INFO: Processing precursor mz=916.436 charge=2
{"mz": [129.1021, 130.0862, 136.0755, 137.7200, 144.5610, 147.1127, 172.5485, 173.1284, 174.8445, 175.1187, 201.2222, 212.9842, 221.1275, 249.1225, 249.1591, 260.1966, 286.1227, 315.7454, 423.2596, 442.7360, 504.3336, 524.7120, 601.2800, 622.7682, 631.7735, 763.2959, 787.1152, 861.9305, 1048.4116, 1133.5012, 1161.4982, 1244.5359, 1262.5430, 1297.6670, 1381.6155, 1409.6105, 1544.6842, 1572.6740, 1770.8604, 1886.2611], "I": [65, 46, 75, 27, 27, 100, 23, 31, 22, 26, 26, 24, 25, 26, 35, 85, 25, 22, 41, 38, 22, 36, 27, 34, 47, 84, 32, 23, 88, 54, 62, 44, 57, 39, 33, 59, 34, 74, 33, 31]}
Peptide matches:
* RQC(cam)TGC(cam)PGMITFYIK	99%
Modifications: carbamidomethylation on C3 and carbamidomethylation on C6; Bond coverage: 7 of 14; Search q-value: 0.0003; Protein's organism: Dicentrarchus labrax; Observed mass: 1830.857 Da; Order not shown by the fragments: R1-C6, P7-M9
Peak labels: y1-H2O (129.1021), y1-NH3 (130.0862), imm Y (136.0755), y1 (147.1127), int. TF-CO (221.1275), int. TF (249.1225), y2 (260.1966), int. PGM (286.1227), y3 (423.2596), b9(2+) (524.7120), b11-H2O(2+) (622.7682), b11(2+) (631.7735), b6 (763.2959), b9 (1048.4116), a10 (1133.5012), b10 (1161.4982), b11-H2O (1244.5359), b11 (1262.5430), a12 (1381.6155), b12 (1409.6105), a13 (1544.6842), b13 (1572.6740)

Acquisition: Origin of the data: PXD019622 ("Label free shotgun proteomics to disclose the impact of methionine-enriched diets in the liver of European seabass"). Sample organism: Dicentrarchus labrax. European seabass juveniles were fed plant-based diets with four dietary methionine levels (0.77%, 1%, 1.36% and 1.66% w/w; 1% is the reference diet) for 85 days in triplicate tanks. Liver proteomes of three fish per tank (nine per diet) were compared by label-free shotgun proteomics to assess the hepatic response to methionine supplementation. Conditions of this sample: material: liver; time: 85 days of feeding. For digestion, trypsin was used. Tandem mass spectra were obtained on Q Exactive.